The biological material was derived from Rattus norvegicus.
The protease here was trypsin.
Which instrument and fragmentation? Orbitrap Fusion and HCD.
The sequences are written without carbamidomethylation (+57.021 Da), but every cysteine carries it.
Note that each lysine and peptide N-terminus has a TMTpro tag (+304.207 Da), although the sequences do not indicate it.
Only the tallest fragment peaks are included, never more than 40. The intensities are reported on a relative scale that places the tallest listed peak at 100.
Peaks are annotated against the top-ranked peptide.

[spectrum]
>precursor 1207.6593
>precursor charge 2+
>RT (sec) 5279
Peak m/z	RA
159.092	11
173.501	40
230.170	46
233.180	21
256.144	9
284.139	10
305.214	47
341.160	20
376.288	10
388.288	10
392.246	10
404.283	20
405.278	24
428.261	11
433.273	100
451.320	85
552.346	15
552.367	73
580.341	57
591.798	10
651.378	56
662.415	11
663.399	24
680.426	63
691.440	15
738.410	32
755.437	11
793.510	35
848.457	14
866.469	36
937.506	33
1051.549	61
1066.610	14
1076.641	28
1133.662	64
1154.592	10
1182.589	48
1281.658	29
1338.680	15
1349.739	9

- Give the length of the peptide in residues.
  16 residues long.

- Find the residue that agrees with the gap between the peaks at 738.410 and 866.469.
  Between the peaks lies a gap of 128.059, matching glutamine (Q), for which the residue mass is 128.059.

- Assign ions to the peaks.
  immonium W: 159.09
internal-PW-CO: 256.14
internal-PW: 284.14
whole tag: 305.21
internal-GPW: 341.16
a1: 405.28
b1: 433.27
y1: 451.32
a2: 552.35
y2: 552.37
b2: 580.34
b3: 651.38
y3-H2O: 662.42
y3-NH3: 663.40
y3: 680.43
b4: 738.41
y4: 793.51
b5-H2O: 848.46
b5: 866.47
b6: 937.51
b7: 1051.55
y6: 1076.64
y7: 1133.66
a8: 1154.59
b8: 1182.59
b9: 1281.66
b10: 1338.68

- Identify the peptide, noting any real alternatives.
  QFASQANMVGPWIQTK
P(correct): 0.99

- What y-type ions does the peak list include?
  y1, y2, y3, y4, y6 and y7.